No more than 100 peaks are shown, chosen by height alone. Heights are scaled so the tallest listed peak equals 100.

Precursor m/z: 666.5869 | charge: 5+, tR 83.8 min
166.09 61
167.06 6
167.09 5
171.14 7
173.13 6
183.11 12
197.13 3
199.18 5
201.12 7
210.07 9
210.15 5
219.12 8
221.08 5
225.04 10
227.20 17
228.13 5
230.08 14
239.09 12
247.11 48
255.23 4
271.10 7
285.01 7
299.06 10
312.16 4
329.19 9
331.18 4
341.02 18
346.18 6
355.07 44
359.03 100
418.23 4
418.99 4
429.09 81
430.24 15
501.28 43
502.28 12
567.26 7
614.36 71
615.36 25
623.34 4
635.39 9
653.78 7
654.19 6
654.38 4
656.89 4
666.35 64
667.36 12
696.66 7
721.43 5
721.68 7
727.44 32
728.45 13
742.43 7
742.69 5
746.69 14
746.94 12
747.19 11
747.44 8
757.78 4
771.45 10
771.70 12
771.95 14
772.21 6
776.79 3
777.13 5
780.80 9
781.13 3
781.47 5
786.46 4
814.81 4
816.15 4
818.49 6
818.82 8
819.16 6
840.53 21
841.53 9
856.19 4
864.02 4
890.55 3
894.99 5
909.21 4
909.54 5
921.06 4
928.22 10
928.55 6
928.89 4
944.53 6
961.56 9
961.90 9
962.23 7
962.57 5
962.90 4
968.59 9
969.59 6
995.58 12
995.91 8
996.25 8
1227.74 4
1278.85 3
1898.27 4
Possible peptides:
* VM(+15.99)VTTGGTILKDDILRIYQKVQLIIATPGR, probable
Precursor mass error: +0.9 ppm | Share of listed intensity explained: 34% | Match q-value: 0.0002 | Source protein: ATP-dependent RNA helicase me31b (me31B, P23128) | Residues: 157-186 | Species: Drosophila melanogaster | Neutral mass: 3327.898 Da | Order not shown by the fragments: V1-M2, T5-T8, K11-V21, P28-R30
Annotation:
- y3, 329.19
- y4, 430.24
- y5, 501.28
- y6, 614.36
- y7, 727.44
- y8, 840.53
- y9, 968.59
- y20+++, 780.80
- y21+++, 818.49
- y22+++, 856.19
- y26+++, 961.56
- b2, 247.11
- b3, 346.18
- y3-NH3, 312.16
- b2-CH4SO, 183.11
- a2, 219.12
- p-CH4SO^5, 653.78
- y5 isotope, 502.28
- y6 isotope, 615.36
- y7 isotope, 728.45
- y20+++ isotope, 781.13
- y20+++ 2nd isotope, 781.47
- y21+++ isotope, 818.82
- y21+++ 2nd isotope, 819.16
- y8 isotope, 841.53
- y26+++ isotope, 961.90
- y26+++ 2nd isotope, 962.23
- y26+++ 3rd isotope, 962.57
- y9 isotope, 969.59

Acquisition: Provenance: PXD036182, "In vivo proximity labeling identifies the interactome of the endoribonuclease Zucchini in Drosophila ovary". The sample was taken from Drosophila melanogaster. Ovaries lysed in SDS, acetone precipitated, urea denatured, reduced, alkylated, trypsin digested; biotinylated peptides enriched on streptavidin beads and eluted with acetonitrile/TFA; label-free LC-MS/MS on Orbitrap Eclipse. Conditions of this sample: material: ovary; extract: streptavidin-enriched biotinylated peptides. The protease used was trypsin. Measured on Orbitrap Eclipse (HCD).